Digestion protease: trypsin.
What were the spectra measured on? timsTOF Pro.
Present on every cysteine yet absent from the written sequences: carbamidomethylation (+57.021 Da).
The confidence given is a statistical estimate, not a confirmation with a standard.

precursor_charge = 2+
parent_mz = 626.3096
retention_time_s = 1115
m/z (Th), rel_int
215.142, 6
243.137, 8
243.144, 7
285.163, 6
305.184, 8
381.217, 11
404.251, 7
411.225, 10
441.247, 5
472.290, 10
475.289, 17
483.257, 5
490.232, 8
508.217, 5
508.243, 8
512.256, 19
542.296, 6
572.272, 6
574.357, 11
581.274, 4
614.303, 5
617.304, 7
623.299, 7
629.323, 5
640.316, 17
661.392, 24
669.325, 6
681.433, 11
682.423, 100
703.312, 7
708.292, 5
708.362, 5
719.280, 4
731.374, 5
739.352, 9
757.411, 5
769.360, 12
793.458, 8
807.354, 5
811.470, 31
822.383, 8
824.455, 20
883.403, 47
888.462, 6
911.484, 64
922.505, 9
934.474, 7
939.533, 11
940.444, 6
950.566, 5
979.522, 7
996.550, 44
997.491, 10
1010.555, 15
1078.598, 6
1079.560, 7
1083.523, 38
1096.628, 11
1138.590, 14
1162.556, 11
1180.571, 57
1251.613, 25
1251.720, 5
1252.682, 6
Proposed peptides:
  APSINEQMFSK	almost certain, 99%
Share of listed intensity explained: 30%
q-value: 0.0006
Precursor neutral mass: 1250.605 Da
Residues whose order the peaks leave open: S3-I4, F9-K11
Ion assignments: 1180.571: y10, 883.403: y7, 1083.523: y9, 1251.613: precursor, 512.256: y4, 640.316: y5, 769.360: y6, 1162.556: y10-H2O, 381.217: y3, 490.232: y8-NH3(2+), 617.304: precursor-H2O(2+), 669.325: internal PSINEQ, 483.257: b5